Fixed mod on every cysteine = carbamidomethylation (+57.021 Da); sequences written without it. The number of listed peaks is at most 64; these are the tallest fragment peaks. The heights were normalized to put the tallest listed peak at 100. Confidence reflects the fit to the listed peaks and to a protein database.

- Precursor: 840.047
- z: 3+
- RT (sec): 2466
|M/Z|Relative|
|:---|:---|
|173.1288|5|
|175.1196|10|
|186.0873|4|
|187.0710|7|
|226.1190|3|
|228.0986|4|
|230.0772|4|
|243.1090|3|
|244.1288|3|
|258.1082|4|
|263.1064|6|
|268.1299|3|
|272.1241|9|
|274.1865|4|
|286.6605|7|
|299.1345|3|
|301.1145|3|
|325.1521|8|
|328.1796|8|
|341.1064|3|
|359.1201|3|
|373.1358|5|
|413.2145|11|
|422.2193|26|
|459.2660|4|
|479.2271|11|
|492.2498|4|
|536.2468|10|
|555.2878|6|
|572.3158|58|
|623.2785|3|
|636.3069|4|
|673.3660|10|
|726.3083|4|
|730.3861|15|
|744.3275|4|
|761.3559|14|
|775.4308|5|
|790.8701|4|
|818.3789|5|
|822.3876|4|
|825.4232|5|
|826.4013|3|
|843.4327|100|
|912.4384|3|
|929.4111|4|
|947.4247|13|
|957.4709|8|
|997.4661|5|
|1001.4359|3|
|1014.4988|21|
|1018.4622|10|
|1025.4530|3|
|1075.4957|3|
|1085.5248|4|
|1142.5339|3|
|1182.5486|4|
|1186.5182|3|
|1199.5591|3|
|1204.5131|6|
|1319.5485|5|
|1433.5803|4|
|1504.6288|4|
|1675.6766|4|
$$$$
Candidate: GPP[+15.9949]GPGGPQGEAGEDGGAGNP[+15.9949]GTP[+15.9949]GQVR (0.65) or something unlisted (0.35)
Measured neutral mass: 2517.119 Da
Assigned peaks:
175.1196 → y1
274.1865 → y2
459.2660 → y4
572.3158 → y5
286.6605 → y5++
673.3660 → y6
730.3861 → y7
843.4327 → y8
422.2193 → y8++
957.4709 → y9
1014.4988 → y10
1085.5248 → y11
1142.5339 → y12
1199.5591 → y13
1182.5486 → y26++
268.1299 → b3
325.1521 → b4
479.2271 → b6
536.2468 → b7
761.3559 → b9
818.3789 → b10
947.4247 → b11
1018.4622 → b12
1075.4957 → b13
1204.5131 → b14
1319.5485 → b15
1433.5803 → b17
1504.6288 → b18
1675.6766 → b20
555.2878 → y5-NH3
328.1796 → y6-H2O++
825.4232 → y8-H2O
826.4013 → y8-NH3
413.2145 → y8-H2O++
997.4661 → y10-NH3
744.3275 → b9-NH3
929.4111 → b11-H2O
1001.4359 → b12-NH3
1186.5182 → b14-H2O
186.0873 → QG internal
187.0710 → GE internal
226.1190 → PQ internal
228.0986 → NP[+15.9949] internal
230.0772 → DGG internal
243.1090 → AGN internal
258.1082 → GEA internal
272.1241 → P[+15.9949]GT internal
299.1345 → P[+15.9949]GQ internal
301.1145 → DGGA internal
359.1201 → GEDG internal
373.1358 → AGED internal

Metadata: The study covers Caenorhabditis elegans and Homo sapiens. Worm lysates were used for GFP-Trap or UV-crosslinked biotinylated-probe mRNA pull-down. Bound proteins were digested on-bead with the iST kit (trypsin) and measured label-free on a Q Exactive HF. For digestion, trypsin was used. The instrument in this experiment was Q Exactive HF; ions were fragmented by HCD.